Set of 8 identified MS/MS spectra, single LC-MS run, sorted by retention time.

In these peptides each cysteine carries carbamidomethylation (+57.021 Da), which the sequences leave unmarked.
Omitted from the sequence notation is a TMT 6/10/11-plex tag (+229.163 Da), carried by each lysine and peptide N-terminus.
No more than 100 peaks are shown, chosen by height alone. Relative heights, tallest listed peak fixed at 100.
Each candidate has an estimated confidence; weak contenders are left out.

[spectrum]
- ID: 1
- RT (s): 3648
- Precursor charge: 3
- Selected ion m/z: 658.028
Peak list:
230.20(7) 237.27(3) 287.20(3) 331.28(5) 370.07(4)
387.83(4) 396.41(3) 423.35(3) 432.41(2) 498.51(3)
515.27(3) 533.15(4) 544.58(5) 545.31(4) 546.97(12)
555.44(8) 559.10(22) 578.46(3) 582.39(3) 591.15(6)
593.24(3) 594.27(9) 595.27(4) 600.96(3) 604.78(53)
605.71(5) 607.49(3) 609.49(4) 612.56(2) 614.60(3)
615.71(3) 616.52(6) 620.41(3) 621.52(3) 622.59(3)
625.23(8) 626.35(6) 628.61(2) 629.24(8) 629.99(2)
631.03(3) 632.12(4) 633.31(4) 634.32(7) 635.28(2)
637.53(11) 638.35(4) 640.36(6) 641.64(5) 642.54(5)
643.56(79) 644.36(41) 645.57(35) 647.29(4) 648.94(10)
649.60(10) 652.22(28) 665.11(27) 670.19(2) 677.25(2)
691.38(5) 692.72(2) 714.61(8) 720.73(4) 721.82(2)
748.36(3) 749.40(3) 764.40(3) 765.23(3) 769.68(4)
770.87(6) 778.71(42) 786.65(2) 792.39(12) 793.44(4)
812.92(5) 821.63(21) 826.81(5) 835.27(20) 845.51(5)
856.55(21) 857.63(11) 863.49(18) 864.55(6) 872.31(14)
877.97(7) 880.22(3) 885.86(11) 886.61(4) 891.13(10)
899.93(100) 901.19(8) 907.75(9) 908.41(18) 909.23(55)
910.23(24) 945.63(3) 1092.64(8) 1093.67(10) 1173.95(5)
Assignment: TTTTGTAPRPDVQLER - very strong
Matched intensity: 37%
Bonds covered: 11 of 15
Marked peaks:
  331.28 b1
  545.31 y4
  555.44 y9++
  559.10 b9++
  634.32 b4
  635.28 b4 iso1
  652.22 p-H2O+++
  665.11 b11++
  691.38 b5
  714.61 b12++
  778.71 b13++
  792.39 b6
  793.44 b6 iso1
  821.63 y15++
  835.27 b14++
  845.51 b7-H2O
  856.55 y7
  857.63 y7 iso1
  863.49 b7
  864.55 b7 iso1
  899.93 b15++
  1092.64 y9-NH3

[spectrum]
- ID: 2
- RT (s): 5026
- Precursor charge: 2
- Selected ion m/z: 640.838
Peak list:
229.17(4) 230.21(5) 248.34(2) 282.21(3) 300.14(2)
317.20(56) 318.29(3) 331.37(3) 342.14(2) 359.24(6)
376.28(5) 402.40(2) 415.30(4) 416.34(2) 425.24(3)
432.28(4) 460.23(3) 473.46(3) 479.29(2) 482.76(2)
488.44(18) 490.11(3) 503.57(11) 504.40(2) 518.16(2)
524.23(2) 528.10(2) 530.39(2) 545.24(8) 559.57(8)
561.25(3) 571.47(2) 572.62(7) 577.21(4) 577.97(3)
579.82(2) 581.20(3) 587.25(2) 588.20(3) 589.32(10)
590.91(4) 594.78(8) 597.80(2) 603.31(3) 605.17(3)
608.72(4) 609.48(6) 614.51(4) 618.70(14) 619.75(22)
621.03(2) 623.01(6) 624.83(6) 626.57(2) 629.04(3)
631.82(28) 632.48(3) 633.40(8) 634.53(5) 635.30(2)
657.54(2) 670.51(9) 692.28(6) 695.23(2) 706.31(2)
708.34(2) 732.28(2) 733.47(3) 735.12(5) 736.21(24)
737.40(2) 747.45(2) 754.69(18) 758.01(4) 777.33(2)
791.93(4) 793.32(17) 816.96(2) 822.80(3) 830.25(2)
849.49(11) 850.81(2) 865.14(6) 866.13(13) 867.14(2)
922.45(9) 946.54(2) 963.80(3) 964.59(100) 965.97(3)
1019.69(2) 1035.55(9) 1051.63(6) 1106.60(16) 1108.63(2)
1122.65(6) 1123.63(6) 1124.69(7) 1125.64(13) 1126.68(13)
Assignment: EETFLDAAR - very strong
Matched intensity: 45%
Bonds covered: 8 of 8
Marked peaks:
  229.17 y2-NH3
  300.14 y3-NH3
  317.20 y3
  359.24 b1
  415.30 y4-NH3
  432.28 y4
  460.23 a2
  488.44 b2
  545.24 y5
  561.25 a3
  589.32 b3
  631.82 p-H2O++
  793.32 y7
  849.49 b5
  922.45 y8
  946.54 b6-H2O
  964.59 b6
  1035.55 b7
  1106.60 b8

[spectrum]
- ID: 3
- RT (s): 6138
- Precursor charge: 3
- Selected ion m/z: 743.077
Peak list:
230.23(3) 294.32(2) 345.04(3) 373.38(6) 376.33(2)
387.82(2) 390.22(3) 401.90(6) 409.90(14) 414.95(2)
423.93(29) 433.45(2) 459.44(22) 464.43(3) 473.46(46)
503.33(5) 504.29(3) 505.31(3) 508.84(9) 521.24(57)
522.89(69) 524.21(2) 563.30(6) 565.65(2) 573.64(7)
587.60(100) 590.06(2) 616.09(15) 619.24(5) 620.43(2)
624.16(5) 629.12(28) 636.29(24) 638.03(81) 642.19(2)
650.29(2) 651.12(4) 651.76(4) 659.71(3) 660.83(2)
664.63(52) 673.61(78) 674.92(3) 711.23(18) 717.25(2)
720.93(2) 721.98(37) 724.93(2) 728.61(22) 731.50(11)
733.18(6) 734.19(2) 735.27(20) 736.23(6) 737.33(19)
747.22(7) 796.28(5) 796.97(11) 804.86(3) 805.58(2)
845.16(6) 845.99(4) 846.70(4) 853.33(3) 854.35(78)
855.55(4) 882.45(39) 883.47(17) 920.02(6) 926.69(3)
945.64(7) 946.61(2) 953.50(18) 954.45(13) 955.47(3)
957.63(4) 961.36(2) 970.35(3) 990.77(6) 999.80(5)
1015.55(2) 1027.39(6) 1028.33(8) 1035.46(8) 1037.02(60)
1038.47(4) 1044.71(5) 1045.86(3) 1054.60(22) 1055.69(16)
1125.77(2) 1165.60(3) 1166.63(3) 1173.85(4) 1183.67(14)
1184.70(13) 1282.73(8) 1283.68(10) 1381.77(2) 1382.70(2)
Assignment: KTGTVVETAFVDMTNR - very strong
Matched intensity: 67%
Bonds covered: 10 of 15
Marked peaks:
  390.22 y3
  423.93 b4++
  473.46 b5++
  521.24 y4
  522.89 b6++
  587.60 b7++ or b1
  619.24 y5-NH3
  620.43 y5-NH3 iso1
  629.12 b8-H2O++
  636.29 y5
  638.03 b8++
  664.63 b9-H2O++
  673.61 b9++
  735.27 y6
  736.23 y6 iso1
  737.33 p-H2O+++
  796.97 b11++
  846.70 b4
  854.35 b12++
  882.45 y7
  883.47 y7 iso1
  945.64 b5
  946.61 b5 iso1
  953.50 y8
  954.45 y8 iso1
  1044.71 b6
  1045.86 b6 iso1
  1054.60 y9
  1055.69 y9 iso1
  1165.60 y10-H2O
  1173.85 b7
  1183.67 y10
  1282.73 y11
  1381.77 y12

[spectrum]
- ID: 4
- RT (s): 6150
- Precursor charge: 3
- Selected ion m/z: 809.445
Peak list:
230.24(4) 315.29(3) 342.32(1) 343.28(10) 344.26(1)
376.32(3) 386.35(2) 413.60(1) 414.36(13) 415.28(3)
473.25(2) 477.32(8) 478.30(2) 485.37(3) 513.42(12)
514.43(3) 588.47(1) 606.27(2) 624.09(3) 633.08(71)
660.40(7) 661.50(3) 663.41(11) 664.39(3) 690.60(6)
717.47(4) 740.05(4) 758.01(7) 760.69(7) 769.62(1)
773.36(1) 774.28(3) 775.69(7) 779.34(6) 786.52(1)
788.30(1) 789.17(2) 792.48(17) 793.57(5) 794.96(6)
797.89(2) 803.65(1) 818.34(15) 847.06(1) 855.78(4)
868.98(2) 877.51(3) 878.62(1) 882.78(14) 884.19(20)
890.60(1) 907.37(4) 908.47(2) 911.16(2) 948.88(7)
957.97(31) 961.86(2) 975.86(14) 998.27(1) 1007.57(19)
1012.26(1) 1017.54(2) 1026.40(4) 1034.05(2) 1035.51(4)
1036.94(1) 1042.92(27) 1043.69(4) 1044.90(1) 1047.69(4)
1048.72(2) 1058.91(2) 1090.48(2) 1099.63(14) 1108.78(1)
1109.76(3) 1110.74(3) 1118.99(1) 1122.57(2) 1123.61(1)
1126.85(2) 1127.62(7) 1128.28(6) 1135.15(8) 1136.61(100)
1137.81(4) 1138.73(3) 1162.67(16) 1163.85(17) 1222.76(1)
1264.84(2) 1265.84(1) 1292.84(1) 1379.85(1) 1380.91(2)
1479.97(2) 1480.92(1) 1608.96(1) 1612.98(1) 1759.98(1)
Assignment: LAVFGCAVDKDEGETK - very strong
Matched intensity: 56%
Bonds covered: 15 of 15
Marked peaks:
  315.29 a1
  343.28 b1
  376.32 y1
  414.36 b2
  415.28 b2 iso1
  477.32 y2
  478.30 y2 iso1
  485.37 a3
  513.42 b3
  514.43 b3 iso1
  633.08 y7++
  660.40 b4
  661.50 b4 iso1
  663.41 y4
  664.39 y4 iso1
  690.60 y8++
  717.47 b5
  740.05 y9++
  760.69 b10++
  775.69 y10++
  792.48 y5
  793.57 y5 iso1
  818.34 b11++
  855.78 y11++
  877.51 b6
  878.62 b6 iso1
  882.78 b12++
  884.19 y12++
  907.37 y6
  908.47 y6 iso1
  911.16 b13++
  957.97 y13++
  975.86 b14++
  1042.92 y15++
  1047.69 b8
  1048.72 b8 iso1
  1162.67 b9
  1264.84 y7
  1265.84 y7 iso1

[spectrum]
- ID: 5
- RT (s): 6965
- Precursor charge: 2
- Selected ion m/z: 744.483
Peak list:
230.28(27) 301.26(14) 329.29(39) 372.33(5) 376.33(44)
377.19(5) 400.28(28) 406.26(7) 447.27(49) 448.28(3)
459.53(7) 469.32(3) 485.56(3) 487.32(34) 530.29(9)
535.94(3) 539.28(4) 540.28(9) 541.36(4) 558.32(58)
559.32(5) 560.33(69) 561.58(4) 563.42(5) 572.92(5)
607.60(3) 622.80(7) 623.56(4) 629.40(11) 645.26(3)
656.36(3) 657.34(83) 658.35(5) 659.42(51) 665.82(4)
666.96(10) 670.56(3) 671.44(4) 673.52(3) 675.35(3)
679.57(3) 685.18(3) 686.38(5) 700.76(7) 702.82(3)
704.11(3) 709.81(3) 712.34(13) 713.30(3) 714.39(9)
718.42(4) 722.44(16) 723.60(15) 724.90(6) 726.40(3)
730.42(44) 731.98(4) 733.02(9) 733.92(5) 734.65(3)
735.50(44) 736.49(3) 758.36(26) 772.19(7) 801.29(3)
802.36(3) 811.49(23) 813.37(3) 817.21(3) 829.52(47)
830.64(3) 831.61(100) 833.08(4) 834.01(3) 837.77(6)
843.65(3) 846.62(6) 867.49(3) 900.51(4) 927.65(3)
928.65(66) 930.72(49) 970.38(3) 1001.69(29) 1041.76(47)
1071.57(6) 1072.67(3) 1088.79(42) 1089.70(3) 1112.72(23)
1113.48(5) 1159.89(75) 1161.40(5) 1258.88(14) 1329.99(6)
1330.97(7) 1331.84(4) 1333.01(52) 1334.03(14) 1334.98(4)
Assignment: VASAVTAVLAK - very strong
Matched intensity: 74%
Bonds covered: 10 of 10
Marked peaks:
  301.26 a1
  329.29 b1
  372.33 a2
  376.33 y1
  377.19 y1 iso1
  400.28 b2
  447.27 y2
  448.28 y2 iso1
  469.32 b3-H2O
  487.32 b3
  530.29 a4
  540.28 b4-H2O
  541.36 b4-H2O iso1
  558.32 b4
  559.32 b4 iso1
  560.33 y3
  629.40 a5
  657.34 b5
  658.35 b5 iso1
  659.42 y4
  730.42 y5
  735.50 p-H2O++
  758.36 b6
  811.49 b7-H2O
  829.52 b7
  830.64 b7 iso1
  831.61 y6
  928.65 b8
  930.72 y7
  1001.69 y8
  1041.76 b9
  1088.79 y9
  1089.70 y9 iso1
  1112.72 b10
  1159.89 y10

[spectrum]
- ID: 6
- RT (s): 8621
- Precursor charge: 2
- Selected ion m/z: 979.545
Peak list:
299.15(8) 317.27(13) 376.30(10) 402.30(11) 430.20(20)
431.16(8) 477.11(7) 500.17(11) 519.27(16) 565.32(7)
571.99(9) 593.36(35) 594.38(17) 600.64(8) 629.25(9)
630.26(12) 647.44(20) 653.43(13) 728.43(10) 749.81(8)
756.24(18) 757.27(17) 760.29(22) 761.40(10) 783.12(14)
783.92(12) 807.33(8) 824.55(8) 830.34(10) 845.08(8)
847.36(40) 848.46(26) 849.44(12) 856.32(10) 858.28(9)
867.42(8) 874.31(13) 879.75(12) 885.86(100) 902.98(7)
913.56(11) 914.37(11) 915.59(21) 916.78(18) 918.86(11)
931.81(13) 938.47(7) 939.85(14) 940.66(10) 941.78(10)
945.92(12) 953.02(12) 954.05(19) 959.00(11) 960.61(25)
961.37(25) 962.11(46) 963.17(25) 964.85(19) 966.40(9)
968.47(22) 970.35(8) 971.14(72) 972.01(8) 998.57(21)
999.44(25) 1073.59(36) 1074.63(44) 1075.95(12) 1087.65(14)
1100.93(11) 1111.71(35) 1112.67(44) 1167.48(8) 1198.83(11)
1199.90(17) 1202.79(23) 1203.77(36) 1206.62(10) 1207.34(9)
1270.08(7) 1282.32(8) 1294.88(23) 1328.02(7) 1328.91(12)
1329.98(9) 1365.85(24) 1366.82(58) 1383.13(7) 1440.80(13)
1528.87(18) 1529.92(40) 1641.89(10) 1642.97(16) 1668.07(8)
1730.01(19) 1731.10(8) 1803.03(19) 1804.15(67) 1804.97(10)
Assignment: SLYYELLSLQSSAVR - very strong
Matched intensity: 26%
Bonds covered: 10 of 14
Marked peaks:
  317.27 b1
  402.30 a2
  430.20 b2
  519.27 y5
  565.32 a3
  593.36 b3
  594.38 b3 iso1
  647.44 y6
  728.43 a4
  760.29 y7
  761.40 y7 iso1
  847.36 y8
  848.46 y8 iso1
  867.42 b5-H2O
  960.61 y9
  998.57 b6
  1073.59 y10
  1111.71 b7
  1198.83 b8
  1202.79 y11
  1365.85 y12
  1528.87 y13
  1641.89 y14
  1668.07 b13-NH3

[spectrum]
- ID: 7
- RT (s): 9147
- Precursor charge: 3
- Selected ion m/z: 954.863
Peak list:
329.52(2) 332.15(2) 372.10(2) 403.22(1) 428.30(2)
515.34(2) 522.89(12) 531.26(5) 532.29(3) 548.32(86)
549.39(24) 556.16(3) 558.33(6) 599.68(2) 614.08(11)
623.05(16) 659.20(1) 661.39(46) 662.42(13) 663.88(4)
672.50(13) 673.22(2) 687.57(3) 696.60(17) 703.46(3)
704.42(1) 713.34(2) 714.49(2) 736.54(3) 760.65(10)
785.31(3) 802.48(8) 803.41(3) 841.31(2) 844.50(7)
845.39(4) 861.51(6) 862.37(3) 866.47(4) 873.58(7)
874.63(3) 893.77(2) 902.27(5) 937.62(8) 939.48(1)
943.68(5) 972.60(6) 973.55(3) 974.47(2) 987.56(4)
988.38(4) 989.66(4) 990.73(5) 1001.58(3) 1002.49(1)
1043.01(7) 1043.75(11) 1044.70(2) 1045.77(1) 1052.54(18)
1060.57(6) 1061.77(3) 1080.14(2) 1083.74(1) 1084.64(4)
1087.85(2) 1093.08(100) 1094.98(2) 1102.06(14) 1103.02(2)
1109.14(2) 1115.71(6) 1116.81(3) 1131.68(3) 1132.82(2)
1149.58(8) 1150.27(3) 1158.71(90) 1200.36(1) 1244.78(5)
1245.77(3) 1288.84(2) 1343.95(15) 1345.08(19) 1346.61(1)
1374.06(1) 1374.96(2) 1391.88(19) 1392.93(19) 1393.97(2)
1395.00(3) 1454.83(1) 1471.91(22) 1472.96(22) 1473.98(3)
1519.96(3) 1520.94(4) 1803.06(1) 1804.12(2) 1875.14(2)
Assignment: VVQFVANGAEVQPYAAQTVLPYLR - very strong
Matched intensity: 72%
Bonds covered: 18 of 23
Marked peaks:
  428.30 b2
  522.89 b8++
  548.32 y4
  549.39 y4 iso1
  623.05 b10++
  661.39 y5
  662.42 y5 iso1
  672.50 b11++
  687.57 y12-H2O++
  696.60 y12++
  703.46 b4
  704.42 b4 iso1
  736.54 b12++
  760.65 y6 or y13++
  802.48 b5
  803.41 b5 iso1
  844.50 y7-NH3
  845.39 y7-NH3 iso1
  861.51 y7
  862.37 y7 iso1
  873.58 b6
  902.27 b15++
  937.62 b16++
  972.60 y8-NH3
  973.55 y8-NH3 iso1
  987.56 b7
  989.66 y8
  1001.58 b17++
  1052.54 b18++
  1060.57 y9
  1061.77 y9 iso1
  1093.08 b19-H2O++
  1102.06 b19++
  1115.71 b9
  1116.81 b9 iso1
  1131.68 y10
  1132.82 y10 iso1
  1244.78 b10
  1245.77 b10 iso1
  1343.95 b11
  1345.08 b23++
  1391.88 y12
  1392.93 y12 iso1
  1471.91 b12
  1472.96 b12 iso1
  1519.96 y13
  1803.06 b15
  1804.12 b15 iso1

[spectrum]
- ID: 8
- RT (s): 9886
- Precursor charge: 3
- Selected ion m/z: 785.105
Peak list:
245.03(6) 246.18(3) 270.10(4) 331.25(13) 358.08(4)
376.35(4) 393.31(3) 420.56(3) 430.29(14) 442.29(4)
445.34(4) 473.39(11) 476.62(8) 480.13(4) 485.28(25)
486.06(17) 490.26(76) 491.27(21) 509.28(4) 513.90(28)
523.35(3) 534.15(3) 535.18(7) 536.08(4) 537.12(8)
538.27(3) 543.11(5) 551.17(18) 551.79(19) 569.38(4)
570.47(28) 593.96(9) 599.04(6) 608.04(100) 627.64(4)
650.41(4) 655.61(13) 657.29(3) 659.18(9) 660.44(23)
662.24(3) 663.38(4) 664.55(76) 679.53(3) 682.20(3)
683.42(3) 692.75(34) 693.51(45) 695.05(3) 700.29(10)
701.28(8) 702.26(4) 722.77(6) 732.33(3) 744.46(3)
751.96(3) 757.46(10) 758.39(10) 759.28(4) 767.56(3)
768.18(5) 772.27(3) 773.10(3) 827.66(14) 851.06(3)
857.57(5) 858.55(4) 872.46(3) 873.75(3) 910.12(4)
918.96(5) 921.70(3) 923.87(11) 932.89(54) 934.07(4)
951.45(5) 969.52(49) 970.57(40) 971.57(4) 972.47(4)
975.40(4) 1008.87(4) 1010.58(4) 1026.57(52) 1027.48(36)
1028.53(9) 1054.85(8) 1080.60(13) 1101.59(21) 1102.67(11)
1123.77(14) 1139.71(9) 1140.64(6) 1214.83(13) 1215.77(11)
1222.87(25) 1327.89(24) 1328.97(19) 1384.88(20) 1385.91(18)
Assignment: VLQSSLDEILGPDGPIPFAR - very strong
Matched intensity: 60%
Bonds covered: 12 of 19
Marked peaks:
  393.31 y3
  442.29 b2
  485.28 y9++
  490.26 y4
  491.27 y4 iso1
  513.90 y10++
  570.47 y11++ or b3
  608.04 b9++
  655.61 b10-H2O++
  664.55 b10++
  692.75 b11++
  744.46 b5
  757.46 y7
  827.66 b14++
  857.57 b6
  858.55 b6 iso1
  872.46 y8
  932.89 b16++
  969.52 y9
  1026.57 y10
  1027.48 y10 iso1
  1101.59 b8
  1102.67 b8 iso1
  1139.71 y11
  1140.64 y11 iso1
  1214.83 b9
  1215.77 b9 iso1
  1327.89 b10
  1328.97 b10 iso1
  1384.88 b11
  1385.91 b11 iso1

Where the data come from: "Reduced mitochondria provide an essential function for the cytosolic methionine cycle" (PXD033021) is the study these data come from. The sample derives from Paratrimastix pyriformis. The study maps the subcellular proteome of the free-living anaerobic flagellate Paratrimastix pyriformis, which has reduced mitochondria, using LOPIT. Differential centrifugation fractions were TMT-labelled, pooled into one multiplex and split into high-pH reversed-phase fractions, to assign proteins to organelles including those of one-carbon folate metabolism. Sample details: material: cells; tmt channels: differential centrifugation subcellular fractions (LOPIT). Proteins were digested with trypsin. Measured on Orbitrap Fusion (CID). Expect fragment mass errors of up to 0.5 m/z.